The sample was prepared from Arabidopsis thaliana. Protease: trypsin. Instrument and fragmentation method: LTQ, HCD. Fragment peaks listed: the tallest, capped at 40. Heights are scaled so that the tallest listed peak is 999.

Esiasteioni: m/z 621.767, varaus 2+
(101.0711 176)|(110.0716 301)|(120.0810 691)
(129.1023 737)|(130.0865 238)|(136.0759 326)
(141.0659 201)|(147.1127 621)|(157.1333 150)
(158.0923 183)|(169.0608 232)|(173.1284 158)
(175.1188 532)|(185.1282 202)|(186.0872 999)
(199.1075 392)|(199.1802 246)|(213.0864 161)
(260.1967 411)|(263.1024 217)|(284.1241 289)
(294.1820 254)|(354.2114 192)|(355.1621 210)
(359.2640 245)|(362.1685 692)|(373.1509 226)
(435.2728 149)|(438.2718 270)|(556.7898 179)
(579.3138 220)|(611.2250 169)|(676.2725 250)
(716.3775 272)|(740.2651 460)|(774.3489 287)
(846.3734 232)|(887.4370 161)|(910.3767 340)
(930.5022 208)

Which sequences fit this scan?
ANFGIEEM[+15.9949]C[+57.0215]R, near certain

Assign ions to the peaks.
175.1188 [y1], 611.2250 [y4], 740.2651 [y5], 910.3767 [y7], 186.0872 [b2], 676.2725 [y5-64], 846.3734 [y7-64], 169.0608 [b2-17], 373.1509 [b4-17], 158.0923 [a2], 120.0810 [immonium F]

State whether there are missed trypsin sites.
No missed cleavages.